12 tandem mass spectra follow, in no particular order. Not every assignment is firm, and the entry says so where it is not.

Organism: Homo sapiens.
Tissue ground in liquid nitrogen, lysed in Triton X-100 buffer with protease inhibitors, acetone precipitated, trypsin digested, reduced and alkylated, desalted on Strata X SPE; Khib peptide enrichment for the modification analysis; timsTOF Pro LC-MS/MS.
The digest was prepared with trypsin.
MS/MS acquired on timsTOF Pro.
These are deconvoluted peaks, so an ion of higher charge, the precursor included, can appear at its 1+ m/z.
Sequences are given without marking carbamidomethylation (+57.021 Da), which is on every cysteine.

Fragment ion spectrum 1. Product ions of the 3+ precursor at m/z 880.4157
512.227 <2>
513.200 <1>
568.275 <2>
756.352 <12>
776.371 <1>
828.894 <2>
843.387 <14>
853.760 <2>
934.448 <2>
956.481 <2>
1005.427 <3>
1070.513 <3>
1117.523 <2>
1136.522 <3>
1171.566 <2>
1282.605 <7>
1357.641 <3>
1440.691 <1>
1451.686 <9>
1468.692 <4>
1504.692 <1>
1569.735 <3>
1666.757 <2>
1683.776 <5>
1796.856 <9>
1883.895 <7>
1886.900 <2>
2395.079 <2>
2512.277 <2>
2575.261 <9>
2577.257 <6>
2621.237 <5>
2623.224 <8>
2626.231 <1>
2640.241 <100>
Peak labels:
m/z 756.352: y8
m/z 843.387: y9
m/z 956.481: y10
m/z 1070.513: y11
m/z 1171.566: y12
m/z 1357.641: y13
m/z 1504.692: y14
m/z 568.275: b11 2+
m/z 1282.605: b12
m/z 1468.692: b13
m/z 1569.735: b14
m/z 1683.776: b15
m/z 1796.856: b16
m/z 1883.895: b17
m/z 1005.427: b10-NH3
m/z 1117.523: b11-H2O
m/z 1451.686: b13-NH3
m/z 776.371: b14-H2O 2+
m/z 1666.757: b15-NH3
m/z 1440.691: a13
m/z 513.200: PN(deam)GGGE internal
Interpretation: FN(deam)GGGHINHSIFWTNLSPN(deam)GGGEPK
Estimated confidence: favoured
Could also be: FNGGGHIN(deam)HSIFWTNLSPN(deam)GGGEPK (outside chance)
Observed mass: 2638.225 Da

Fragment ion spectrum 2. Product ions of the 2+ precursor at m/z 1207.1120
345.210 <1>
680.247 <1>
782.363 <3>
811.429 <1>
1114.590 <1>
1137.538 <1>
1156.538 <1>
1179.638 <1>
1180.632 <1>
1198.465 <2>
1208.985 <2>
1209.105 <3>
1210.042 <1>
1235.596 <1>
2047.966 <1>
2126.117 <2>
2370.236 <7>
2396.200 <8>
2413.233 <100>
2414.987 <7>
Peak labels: none
Interpretation: unassigned
Observed mass: 2412.209 Da

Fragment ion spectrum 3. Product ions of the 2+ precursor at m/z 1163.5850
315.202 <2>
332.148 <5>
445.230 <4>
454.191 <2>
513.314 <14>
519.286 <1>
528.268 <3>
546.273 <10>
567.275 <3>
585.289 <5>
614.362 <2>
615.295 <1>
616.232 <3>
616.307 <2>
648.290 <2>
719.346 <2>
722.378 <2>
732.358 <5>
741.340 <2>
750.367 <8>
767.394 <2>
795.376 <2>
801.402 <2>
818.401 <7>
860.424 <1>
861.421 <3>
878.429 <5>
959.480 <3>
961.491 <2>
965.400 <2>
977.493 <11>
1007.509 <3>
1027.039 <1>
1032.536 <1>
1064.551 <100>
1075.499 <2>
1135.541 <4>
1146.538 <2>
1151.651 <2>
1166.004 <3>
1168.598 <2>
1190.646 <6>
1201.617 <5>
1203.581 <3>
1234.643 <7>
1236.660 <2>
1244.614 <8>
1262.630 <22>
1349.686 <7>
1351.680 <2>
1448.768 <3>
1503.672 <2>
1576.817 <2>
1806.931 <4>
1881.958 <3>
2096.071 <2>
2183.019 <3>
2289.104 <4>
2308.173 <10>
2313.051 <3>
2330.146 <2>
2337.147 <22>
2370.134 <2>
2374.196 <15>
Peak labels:
m/z 513.314: y4
m/z 614.362: y5
m/z 1064.551: y10
m/z 1234.643: y12
m/z 1349.686: y13
m/z 1448.768: y14
m/z 1576.817: y15
m/z 1881.958: y18
m/z 2096.071: y20
m/z 332.148: b3
m/z 445.230: b4
m/z 546.273: b5
m/z 750.367: b7
m/z 878.429: b8
m/z 977.493: b9
m/z 1262.630: b12
m/z 528.268: b5-H2O
m/z 585.289: b6-H2O
m/z 732.358: b7-H2O
m/z 860.424: b8-H2O
m/z 959.480: b9-H2O
m/z 1075.499: b10-NH3
m/z 1146.538: b11-NH3
m/z 1244.614: b12-H2O
m/z 722.378: a7
Interpretation: TETITGFQVDAVPAN(-nh3)GQTPIQR
Estimated confidence: uncertain
Could also be: TETITGFQVDAVPANGQ(-nh3)TPIQR (outside chance)
Observed mass: 2325.155 Da

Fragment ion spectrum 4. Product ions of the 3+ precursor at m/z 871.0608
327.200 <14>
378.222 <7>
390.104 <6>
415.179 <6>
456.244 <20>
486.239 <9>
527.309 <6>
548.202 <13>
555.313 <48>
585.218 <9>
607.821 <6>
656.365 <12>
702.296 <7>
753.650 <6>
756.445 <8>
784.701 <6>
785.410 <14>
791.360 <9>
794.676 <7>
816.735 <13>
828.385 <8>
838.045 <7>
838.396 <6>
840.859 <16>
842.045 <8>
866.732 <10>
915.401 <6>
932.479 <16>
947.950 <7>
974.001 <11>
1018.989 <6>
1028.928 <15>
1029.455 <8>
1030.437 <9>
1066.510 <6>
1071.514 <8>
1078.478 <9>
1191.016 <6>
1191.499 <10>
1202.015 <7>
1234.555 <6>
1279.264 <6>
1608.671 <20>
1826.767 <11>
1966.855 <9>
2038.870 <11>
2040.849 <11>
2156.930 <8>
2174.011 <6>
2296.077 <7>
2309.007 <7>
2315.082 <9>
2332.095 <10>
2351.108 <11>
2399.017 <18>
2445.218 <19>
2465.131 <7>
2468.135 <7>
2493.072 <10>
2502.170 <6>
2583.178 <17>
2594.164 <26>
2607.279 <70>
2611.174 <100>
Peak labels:
m/z 1608.671: y14
m/z 1826.767: y16
m/z 1028.928: y18 2+
m/z 1078.478: y19 2+
m/z 2399.017: y21
m/z 327.200: b3
m/z 456.244: b4
m/z 555.313: b5
m/z 656.365: b6
m/z 785.410: b7
m/z 932.479: b8
m/z 607.821: b11 2+
m/z 2038.870: y18-H2O
m/z 1191.016: y21-H2O 2+
m/z 1191.499: y21-NH3 2+
m/z 2611.174: prec
Interpretation: LVNEVTEFAKT(-h2o)CVADESAENCDK
Estimated confidence: outside chance
Could also be: LVNEVTEFAKTCVADESAENCD(-h2o)K (outside chance); LVNEVTEFAKTCVAD(-h2o)ESAENCDK (outside chance)
Observed mass: 2610.161 Da

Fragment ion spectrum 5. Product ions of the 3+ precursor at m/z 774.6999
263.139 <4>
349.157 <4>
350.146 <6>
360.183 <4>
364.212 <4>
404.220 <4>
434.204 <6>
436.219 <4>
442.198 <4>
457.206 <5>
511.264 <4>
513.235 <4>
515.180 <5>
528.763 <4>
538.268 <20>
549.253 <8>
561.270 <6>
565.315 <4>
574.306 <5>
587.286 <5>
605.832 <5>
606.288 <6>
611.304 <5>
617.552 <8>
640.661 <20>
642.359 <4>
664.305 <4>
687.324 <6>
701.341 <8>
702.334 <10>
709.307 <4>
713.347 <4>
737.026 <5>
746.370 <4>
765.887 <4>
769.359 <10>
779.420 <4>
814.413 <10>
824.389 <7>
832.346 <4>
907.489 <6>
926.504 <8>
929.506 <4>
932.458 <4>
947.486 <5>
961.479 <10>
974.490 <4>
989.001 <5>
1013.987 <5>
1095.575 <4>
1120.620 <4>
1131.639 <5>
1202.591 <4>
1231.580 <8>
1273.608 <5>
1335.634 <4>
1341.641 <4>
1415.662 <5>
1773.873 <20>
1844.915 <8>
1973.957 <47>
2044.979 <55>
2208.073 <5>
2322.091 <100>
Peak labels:
m/z 538.268: y4
m/z 701.341: y5
m/z 814.413: y6
m/z 961.479: y7
m/z 1773.873: y14
m/z 1844.915: y15
m/z 1973.957: y16
m/z 2044.979: y17
m/z 2208.073: y18
m/z 349.157: b3
m/z 457.206: b8 2+
m/z 587.286: b10 2+
m/z 746.370: y12-NH3 2+
m/z 1013.987: y17-H2O 2+
m/z 2322.091: prec
m/z 436.219: AKD(na)V internal
Interpretation: NYAEAKDVFLGMFLYEYAR, carrying a sodium ion in place of a proton (+21.982 Da) at an undetermined site
Estimated confidence: probable
Observed mass: 2321.078 Da

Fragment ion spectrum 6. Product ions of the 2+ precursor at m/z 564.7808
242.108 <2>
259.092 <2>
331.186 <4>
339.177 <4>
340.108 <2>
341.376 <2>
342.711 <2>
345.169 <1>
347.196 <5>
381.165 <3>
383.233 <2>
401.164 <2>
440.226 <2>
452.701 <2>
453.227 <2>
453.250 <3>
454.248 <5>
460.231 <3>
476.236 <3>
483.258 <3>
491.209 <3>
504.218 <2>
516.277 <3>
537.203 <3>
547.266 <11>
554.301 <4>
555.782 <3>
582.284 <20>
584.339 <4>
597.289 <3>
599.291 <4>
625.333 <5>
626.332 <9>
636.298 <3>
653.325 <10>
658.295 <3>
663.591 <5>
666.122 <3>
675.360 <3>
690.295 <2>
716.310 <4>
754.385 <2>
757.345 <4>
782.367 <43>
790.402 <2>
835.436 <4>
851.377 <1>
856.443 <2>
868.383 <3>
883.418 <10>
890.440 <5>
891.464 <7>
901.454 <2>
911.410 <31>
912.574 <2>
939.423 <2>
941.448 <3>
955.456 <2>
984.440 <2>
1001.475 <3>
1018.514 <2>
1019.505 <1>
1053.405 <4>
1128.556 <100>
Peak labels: none
Interpretation: unknown
Observed mass: 1127.547 Da

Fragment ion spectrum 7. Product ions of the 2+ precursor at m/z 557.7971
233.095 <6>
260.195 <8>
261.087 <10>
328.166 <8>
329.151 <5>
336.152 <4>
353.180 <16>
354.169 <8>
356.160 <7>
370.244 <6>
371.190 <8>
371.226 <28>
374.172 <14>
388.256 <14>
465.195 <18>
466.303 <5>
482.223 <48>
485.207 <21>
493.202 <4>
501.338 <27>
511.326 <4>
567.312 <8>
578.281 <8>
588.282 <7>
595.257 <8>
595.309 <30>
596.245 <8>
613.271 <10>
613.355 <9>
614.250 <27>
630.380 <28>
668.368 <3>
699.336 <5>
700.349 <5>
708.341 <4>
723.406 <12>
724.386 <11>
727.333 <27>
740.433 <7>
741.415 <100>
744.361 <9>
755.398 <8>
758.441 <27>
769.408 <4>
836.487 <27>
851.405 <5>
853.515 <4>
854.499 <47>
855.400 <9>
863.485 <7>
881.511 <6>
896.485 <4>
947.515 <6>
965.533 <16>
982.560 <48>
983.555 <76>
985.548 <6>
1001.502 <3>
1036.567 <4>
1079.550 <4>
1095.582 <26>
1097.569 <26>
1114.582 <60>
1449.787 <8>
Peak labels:
m/z 260.195: y2
m/z 388.256: y3
m/z 501.338: y4
m/z 630.380: y5
m/z 741.415: y6
m/z 854.499: y7
m/z 983.555: y8
m/z 261.087: b2
m/z 374.172: b3
m/z 485.207: b4
m/z 614.250: b5
m/z 727.333: b6
m/z 855.400: b7
m/z 370.244: y3-H2O
m/z 371.226: y3-NH3
m/z 613.355: y5-NH3
m/z 723.406: y6-H2O
m/z 724.386: y6-NH3
m/z 836.487: y7-H2O
m/z 965.533: y8-H2O
m/z 356.160: b3-H2O
m/z 596.245: b5-H2O
m/z 233.095: a2
m/z 699.336: a6
m/z 1114.582: prec
m/z 353.180: EIQ-H2O internal
m/z 354.169: EIQ(-nh3) internal
m/z 371.190: EIQ internal
m/z 482.223: Q(-nh3)EIQ internal
Interpretation: MEIQ(-nh3)EIQLK
Estimated confidence: outside chance
Could also be: MELQ(-nh3)EIQLK (outside chance)
Observed mass: 1113.580 Da

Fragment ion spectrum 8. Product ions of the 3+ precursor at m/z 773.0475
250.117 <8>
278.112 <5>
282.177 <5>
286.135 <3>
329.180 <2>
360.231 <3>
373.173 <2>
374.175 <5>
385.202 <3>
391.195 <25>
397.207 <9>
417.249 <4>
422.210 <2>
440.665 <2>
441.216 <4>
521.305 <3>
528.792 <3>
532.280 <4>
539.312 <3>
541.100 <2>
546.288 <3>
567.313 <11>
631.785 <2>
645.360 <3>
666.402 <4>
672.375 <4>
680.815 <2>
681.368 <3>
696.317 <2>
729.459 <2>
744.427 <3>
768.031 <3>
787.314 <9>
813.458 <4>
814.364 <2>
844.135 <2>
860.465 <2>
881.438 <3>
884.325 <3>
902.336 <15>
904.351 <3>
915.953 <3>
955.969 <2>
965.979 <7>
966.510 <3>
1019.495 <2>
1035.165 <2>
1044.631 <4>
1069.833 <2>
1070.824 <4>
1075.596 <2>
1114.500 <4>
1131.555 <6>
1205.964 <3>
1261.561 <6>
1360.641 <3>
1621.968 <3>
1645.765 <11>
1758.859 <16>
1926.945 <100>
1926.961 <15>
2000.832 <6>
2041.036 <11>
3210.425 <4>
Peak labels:
m/z 441.216: y3
m/z 787.314: y6
m/z 902.336: y7
m/z 1114.500: y9
m/z 1261.561: y10
m/z 1360.641: y11
m/z 680.815: y11 2+
m/z 1645.765: y14
m/z 1758.859: y15
m/z 1926.945: y17
m/z 278.112: b2
m/z 391.195: b3
m/z 672.375: b6
m/z 884.325: y7-H2O
m/z 374.175: b3-NH3
m/z 250.117: a2
m/z 360.231: IVF internal
m/z 397.207: PAIN(deam) internal
m/z 417.249: GIVF internal
m/z 567.313: PAIN(deam)GI internal
Interpretation: NYLPAIN(deam)GIVFLVDCADHER
Estimated confidence: probable
Calculated mass: 2316.1209 Da; Precursor mass error: -0.1 ppm; Matched intensity: 61%; Observed mass: 2316.121 Da; Residues whose order the peaks leave open: N1-Y2, P4-A5, N7-I9, L12-V13, C15-D17, H18-R20

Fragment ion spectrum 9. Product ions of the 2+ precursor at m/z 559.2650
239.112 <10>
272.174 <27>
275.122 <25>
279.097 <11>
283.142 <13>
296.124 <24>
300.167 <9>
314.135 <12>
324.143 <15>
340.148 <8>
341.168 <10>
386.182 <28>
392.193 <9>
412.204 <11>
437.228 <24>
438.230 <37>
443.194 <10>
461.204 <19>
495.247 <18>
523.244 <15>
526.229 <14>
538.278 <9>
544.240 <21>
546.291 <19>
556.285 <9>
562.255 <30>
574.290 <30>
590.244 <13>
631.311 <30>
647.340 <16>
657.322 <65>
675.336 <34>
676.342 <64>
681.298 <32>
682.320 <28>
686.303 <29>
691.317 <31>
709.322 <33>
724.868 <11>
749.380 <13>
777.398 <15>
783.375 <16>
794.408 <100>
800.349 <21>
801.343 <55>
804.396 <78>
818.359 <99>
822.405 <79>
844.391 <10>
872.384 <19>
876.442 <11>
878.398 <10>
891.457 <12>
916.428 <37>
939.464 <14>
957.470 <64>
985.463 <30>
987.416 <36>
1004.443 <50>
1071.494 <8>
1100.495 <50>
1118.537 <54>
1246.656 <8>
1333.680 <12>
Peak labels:
m/z 296.124: y2
m/z 443.194: y3
m/z 544.240: y4
m/z 681.298: y5
m/z 818.359: y6
m/z 1004.443: y7
m/z 300.167: b2
m/z 437.228: b3
m/z 574.290: b4
m/z 675.336: b5
m/z 822.405: b6
m/z 985.463: b7
m/z 279.097: y2-NH3
m/z 526.229: y4-H2O
m/z 800.349: y6-H2O
m/z 801.343: y6-NH3
m/z 987.416: y7-NH3
m/z 556.285: b4-H2O
m/z 657.322: b5-H2O
m/z 804.396: b6-H2O
m/z 272.174: a2
m/z 546.291: a4
m/z 647.340: a5
m/z 794.408: a6
m/z 957.470: a7
m/z 239.112: HT internal
m/z 324.143: WH internal
m/z 386.182: HTF internal
m/z 461.204: WHH internal
m/z 523.244: HHTF internal
m/z 562.255: WHHT internal
Interpretation: IWHHTFYN
Estimated confidence: secure
Calculated mass: 1116.5141 Da; Precursor mass error: +1.2 ppm; Matched intensity: 61%; Observed mass: 1116.515 Da; Residues whose order the peaks leave open: none

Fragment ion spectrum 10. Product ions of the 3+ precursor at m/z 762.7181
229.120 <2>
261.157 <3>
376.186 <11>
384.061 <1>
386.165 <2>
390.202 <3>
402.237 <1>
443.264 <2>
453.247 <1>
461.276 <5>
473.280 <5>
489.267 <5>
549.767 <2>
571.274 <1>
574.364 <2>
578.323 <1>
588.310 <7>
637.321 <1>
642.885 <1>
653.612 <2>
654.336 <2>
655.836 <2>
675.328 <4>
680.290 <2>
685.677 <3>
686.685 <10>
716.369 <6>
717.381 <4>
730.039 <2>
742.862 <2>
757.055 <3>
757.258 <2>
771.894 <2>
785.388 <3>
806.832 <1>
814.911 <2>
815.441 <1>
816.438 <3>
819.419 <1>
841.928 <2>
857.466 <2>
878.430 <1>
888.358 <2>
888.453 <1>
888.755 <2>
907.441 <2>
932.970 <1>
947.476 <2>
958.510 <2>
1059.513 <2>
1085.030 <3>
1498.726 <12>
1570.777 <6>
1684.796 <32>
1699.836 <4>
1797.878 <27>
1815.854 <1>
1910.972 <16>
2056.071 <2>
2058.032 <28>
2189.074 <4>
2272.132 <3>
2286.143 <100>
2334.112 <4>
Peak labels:
m/z 473.280: y4
m/z 588.310: y5
m/z 716.369: y6
m/z 815.441: y7
m/z 1059.513: y9
m/z 1498.726: y13
m/z 785.388: y14 2+
m/z 1684.796: y15
m/z 1797.878: y16
m/z 1910.972: y17
m/z 2058.032: y18
m/z 686.685: y18 3+
m/z 229.120: b2
m/z 376.186: b3
m/z 489.267: b4
m/z 717.381: b6
m/z 1570.777: b14
m/z 907.441: b16 2+
m/z 571.274: y5-NH3
m/z 947.476: y17-NH3 2+
m/z 1085.030: y19-H2O 2+
m/z 461.276: a4
m/z 757.055: prec-NH3 3+
m/z 2286.143: prec
m/z 390.202: EFL internal
Interpretation: VEFLLN(deam)AHSSKDEVQN(deam)AVQR
Estimated confidence: secure
Calculated mass: 2285.1288 Da; Precursor mass error: +1.6 ppm; Matched intensity: 79%; Observed mass: 2285.132 Da; Residues whose order the peaks leave open: V1-E2, H8-K11, D12-E13, A17-R20

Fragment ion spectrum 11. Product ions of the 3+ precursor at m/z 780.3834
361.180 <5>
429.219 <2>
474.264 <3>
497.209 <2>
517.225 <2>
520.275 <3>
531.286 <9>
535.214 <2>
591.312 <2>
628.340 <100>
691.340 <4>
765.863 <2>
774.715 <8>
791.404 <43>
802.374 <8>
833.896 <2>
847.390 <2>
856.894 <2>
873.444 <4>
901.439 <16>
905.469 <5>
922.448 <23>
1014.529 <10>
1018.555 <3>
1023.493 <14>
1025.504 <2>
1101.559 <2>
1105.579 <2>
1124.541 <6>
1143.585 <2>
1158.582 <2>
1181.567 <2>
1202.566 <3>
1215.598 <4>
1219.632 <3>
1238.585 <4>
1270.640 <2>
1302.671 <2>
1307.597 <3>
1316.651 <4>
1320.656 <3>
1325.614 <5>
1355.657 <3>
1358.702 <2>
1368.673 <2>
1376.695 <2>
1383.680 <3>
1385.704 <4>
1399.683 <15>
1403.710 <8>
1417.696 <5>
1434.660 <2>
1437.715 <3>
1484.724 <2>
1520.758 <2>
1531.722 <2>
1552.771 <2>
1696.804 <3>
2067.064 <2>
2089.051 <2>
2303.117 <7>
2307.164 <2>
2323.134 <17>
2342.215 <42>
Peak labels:
m/z 361.180: y3
m/z 474.264: y4
m/z 531.286: y5
m/z 628.340: y6
m/z 791.404: y7
m/z 922.448: y8
m/z 1023.493: y9
m/z 1124.541: y10
m/z 1181.567: y11
m/z 1238.585: y12
m/z 1325.614: y13
m/z 520.275: b4
m/z 591.312: b5
m/z 802.374: b7
m/z 901.439: b8
m/z 1014.529: b9
m/z 1101.559: b10
m/z 1158.582: b11
m/z 1215.598: b12
m/z 1316.651: b13
m/z 1417.696: b14
m/z 1025.504: b20 2+
m/z 1307.597: y13-H2O
m/z 1520.758: y15-NH3
m/z 1399.683: b14-H2O
m/z 1531.722: b15-NH3
m/z 765.863: b15-H2O 2+
m/z 847.390: b16-H2O 2+
m/z 873.444: a8
m/z 774.715: prec-NH3 3+
m/z 497.209: TTMY internal
Interpretation: KDLYANN(-nh3)VLSGGTTMYPGIADR
Estimated confidence: outside chance
Could also be: KDLYAN(-nh3)NVLSGGTTMYPGIADR (outside chance)
Observed mass: 2338.128 Da

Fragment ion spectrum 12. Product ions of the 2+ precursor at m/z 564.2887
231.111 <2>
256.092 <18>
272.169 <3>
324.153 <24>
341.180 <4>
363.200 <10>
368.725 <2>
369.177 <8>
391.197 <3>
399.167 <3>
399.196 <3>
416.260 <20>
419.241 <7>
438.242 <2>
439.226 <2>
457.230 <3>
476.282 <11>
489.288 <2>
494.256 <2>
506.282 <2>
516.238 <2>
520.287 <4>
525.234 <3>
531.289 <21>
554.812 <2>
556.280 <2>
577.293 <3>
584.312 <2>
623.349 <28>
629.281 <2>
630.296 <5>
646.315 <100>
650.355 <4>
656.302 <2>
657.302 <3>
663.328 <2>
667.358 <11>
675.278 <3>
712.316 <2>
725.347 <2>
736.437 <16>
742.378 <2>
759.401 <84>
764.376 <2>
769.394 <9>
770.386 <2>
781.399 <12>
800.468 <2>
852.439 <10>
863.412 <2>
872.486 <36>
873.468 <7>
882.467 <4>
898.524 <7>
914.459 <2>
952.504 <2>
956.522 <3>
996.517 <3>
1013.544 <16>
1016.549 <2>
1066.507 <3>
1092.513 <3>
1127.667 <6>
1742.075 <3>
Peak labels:
m/z 416.260: y3
m/z 531.289: y4
m/z 646.315: y5
m/z 759.401: y6
m/z 872.486: y7
m/z 256.092: b2
m/z 369.177: b3
m/z 712.316: b6
m/z 742.378: y6-NH3
m/z 341.180: a3
m/z 457.230: LLDD internal
Interpretation: (+26)-DNLLDDLQR
Estimated confidence: probable
Calculated mass: 1126.5619 Da; Precursor mass error: +0.9 ppm; Matched intensity: 52%; Observed mass: 1126.563 Da; Residues whose order the peaks leave open: D1-N2, L7-R9